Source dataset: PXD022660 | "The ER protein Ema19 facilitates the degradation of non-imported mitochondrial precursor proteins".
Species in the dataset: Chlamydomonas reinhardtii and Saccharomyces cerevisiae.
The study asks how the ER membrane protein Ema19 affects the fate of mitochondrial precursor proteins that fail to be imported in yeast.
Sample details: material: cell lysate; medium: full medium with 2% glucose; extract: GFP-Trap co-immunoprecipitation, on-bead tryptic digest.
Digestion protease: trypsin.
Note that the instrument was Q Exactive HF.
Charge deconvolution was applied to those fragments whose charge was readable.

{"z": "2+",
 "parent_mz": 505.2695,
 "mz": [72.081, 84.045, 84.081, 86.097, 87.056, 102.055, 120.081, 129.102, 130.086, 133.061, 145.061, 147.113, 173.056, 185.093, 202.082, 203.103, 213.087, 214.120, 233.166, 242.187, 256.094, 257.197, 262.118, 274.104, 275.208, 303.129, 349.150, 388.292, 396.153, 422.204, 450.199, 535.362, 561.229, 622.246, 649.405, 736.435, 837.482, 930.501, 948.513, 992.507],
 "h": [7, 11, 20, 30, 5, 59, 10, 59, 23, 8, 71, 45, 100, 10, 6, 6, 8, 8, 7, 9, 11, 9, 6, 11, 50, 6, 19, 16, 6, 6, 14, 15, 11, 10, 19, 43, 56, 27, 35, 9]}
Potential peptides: {"(carb)-ETSNFIKK": "90%"}
Share of listed intensity explained: 83%
Protein: Elongation factor 1-alpha (TEF1, P02994)
Order not shown by the fragments: none
Identified fragments:
- 84.045: Imm-E-H2O
- 84.081: Imm-K-NH3
- 86.097: Imm-L/I
- 87.056: Imm-N
- 102.055: Imm-E
- 120.081: Imm-F
- 129.102: y1-H2O
- 130.086: y1-NH3
- 145.061: a1
- 147.113: y1
- 173.056: b1
- 202.082: internal SN
- 242.187: internal IK
- 256.094: b2-H2O
- 257.197: y2-H2O
- 262.118: internal NF
- 274.104: b2
- 275.208: y2
- 303.129: internal TSN
- 349.150: internal SNF
- 388.292: y3
- 450.199: internal TSNF
- 535.362: y4
- 622.246: b5
- 649.405: y5
- 736.435: y6
- 837.482: y7